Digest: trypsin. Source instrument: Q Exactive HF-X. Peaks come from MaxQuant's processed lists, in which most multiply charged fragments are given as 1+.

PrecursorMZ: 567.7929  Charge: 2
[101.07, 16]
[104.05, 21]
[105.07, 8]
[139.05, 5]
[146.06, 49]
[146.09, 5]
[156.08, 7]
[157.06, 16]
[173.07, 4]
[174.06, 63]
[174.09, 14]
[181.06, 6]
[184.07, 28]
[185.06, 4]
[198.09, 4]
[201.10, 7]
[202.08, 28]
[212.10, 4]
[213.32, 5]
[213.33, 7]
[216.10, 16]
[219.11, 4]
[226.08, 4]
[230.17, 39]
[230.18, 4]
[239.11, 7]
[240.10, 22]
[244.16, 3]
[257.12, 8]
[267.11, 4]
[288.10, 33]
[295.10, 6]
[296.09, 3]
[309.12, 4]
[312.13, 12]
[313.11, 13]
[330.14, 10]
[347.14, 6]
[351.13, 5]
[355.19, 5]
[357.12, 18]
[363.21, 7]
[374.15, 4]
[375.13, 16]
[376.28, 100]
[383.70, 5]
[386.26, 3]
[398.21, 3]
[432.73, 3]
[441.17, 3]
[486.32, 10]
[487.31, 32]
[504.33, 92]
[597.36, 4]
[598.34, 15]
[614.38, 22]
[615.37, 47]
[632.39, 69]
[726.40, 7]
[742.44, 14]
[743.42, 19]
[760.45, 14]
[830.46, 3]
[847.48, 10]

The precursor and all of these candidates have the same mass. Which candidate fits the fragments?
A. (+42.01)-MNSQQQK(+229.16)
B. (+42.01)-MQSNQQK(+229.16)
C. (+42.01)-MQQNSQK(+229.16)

Option A, (+42.01)-MNSQQQK(+229.16). Matched fragment ions of the b and y series: 8 for A, 4 for B and 3 for C.

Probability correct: 99%
Assigned peaks: 101.07: Imm-Q; 104.05: Imm-M; 146.06: a1; 174.06: b1; 174.09: internal NS-CO; 184.07: internal NS-H2O; 198.09: internal SQ-H2O; 202.08: internal NS; 216.10: internal SQ; 230.17: tag ion; 257.12: internal QQ; 288.10: b2; 312.13: internal NSQ-H2O; 330.14: internal NSQ; 347.14: a3; 357.12: b3-H2O; 375.13: b3; 376.28: y1; 486.32: y2-H2O; 487.31: y2-NH3; 504.33: y2; 614.38: y3-H2O; 615.37: y3-NH3; 632.39: y3; 742.44: y4-H2O; 743.42: y4-NH3; 760.45: y4; 830.46: y5-NH3; 847.48: y5